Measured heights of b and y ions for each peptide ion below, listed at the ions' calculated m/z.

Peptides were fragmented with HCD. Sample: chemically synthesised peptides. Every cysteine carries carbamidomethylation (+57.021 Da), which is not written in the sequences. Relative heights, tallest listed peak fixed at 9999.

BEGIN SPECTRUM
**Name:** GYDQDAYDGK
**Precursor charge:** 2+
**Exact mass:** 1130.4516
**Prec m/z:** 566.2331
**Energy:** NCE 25
147.1128 / 200 [y1+], 204.1343 / 1700 [y2+], 221.0921 / 4099 [b2+], 319.1612 / 1700 [y3+], 336.1190 / 2099 [b3+], 398.6772 / 200 [y7++]
456.1907 / 1800 [y8++], 464.1776 / 500 [b4+], 482.2245 / 1600 [y4+], 537.7224 / 800 [y9++], 553.2617 / 1800 [y5+], 579.2045 / 500 [b5+]
650.2416 / 300 [b6+], 668.2886 / 4199 [y6+], 796.3472 / 2500 [y7+], 813.3050 / 300 [b7+], 911.3741 / 9999 [y8+], 928.3319 / 300 [b8+]
END SPECTRUM

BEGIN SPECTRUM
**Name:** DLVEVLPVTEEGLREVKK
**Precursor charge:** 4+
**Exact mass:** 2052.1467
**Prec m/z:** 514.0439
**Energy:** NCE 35
147.1128 / 3601 [y1+], 229.1183 / 8798 [b2+], 275.2078 / 900 [y2+], 328.1867 / 4399 [b3+], 374.2762 / 300 [y3+], 415.2664 / 300 [y7++]
457.2293 / 4299 [b4+], 462.2647 / 4499 [y12+++], 479.7876 / 800 [y8++], 499.9594 / 200 [y13+++], 503.3188 / 200 [y4+], 544.3090 / 1100 [y9++]
556.2977 / 2400 [b5+], 594.8328 / 6401 [y10++], 636.3543 / 100 [b17+++], 644.3670 / 2099 [y11++], 659.4199 / 200 [y5+], 669.3818 / 800 [b6+]
692.8934 / 9999 [y12++], 749.4354 / 900 [y13++], 766.4345 / 100 [b7+], 798.9696 / 900 [y14++], 829.5254 / 400 [y7+], 863.4909 / 100 [y15++]
958.5680 / 200 [y8+], 1087.6106 / 200 [y9+], 1188.6583 / 400 [y10+]
END SPECTRUM

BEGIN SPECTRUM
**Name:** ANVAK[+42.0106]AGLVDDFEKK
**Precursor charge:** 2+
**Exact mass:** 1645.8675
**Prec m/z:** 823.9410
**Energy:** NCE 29
147.1128 / 400 [y1+], 186.0873 / 4499 [b2+], 275.2078 / 1300 [y2+], 285.1557 / 5400 [b3+], 356.1928 / 3200 [b4+], 404.2504 / 300 [y3+]
526.2984 / 2600 [b5+], 551.3188 / 1200 [y4+], 597.3355 / 1700 [b6+], 646.3483 / 1600 [y11++], 666.3457 / 1200 [y5+], 681.8668 / 2300 [y12++]
731.4010 / 2099 [y13++], 767.4410 / 400 [b8+], 781.3727 / 2199 [y6+], 880.4411 / 1899 [y7+], 993.5251 / 1600 [y8+], 1050.5466 / 8700 [y9+]
1121.5837 / 9999 [y10+], 1291.6892 / 3701 [y11+], 1362.7263 / 3601 [y12+], 1461.7948 / 300 [y13+]
END SPECTRUM

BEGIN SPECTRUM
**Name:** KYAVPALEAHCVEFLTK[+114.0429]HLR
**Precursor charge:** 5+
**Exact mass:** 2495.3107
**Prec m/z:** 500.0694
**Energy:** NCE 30
175.1190 / 1500 [y1+], 213.1346 / 700 [y3++], 280.1656 / 500 [b5++], 288.2030 / 1100 [y2+], 292.1656 / 300 [b2+], 334.2036 / 300 [y4++]
363.2027 / 2800 [b3+], 384.7274 / 1500 [y5++], 425.2619 / 2099 [y3+], 441.2694 / 900 [y6++], 462.2711 / 9999 [b4+], 514.8036 / 2099 [y7++]
518.6050 / 1899 [y11+++], 542.2841 / 2199 [y12+++], 559.3239 / 300 [b5+], 585.2983 / 2600 [y13+++], 620.8108 / 400 [b11++], 622.9930 / 4099 [y14+++]
628.8591 / 800 [y9++], 630.3610 / 3300 [b6+], 646.6720 / 2500 [y15+++], 667.3998 / 1600 [y4+], 679.0229 / 2600 [y16+++], 708.8745 / 2099 [y10++]
768.4475 / 3501 [y5+], 777.4039 / 1800 [y11++], 812.9225 / 2099 [y12++], 877.4438 / 1200 [y13++], 881.5316 / 1100 [y6+], 933.9858 / 700 [y14++]
969.5043 / 800 [y15++], 1028.6000 / 800 [y7+], 1157.6426 / 400 [y8+]
END SPECTRUM

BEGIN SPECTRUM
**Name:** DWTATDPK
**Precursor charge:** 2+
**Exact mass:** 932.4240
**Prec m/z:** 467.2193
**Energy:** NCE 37
147.1128 / 1200 [y1+], 244.1656 / 9999 [y2+], 302.1135 / 800 [b2+], 359.1925 / 200 [y3+], 460.2402 / 300 [y4+], 531.2773 / 600 [y5+]
632.3250 / 1500 [y6+]
END SPECTRUM

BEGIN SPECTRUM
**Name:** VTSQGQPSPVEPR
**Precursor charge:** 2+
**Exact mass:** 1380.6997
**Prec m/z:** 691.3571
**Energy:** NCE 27
201.1234 / 700 [b2+], 272.1717 / 1999 [y2+], 391.2138 / 200 [y7++], 401.2143 / 400 [y3+], 416.2140 / 400 [b4+], 473.2354 / 300 [b5+]
547.7831 / 200 [y10++], 591.2991 / 700 [y11++], 597.3355 / 1200 [y5+], 601.2940 / 1500 [b6+], 641.8229 / 300 [y12++], 684.3675 / 400 [y6+]
781.4203 / 9999 [y7+], 785.3788 / 200 [b8+], 909.4789 / 500 [y8+], 966.5003 / 1899 [y9+], 981.5000 / 200 [b10+], 1094.5588 / 200 [y10+]
1110.5426 / 300 [b11+], 1181.5909 / 500 [y11+]
END SPECTRUM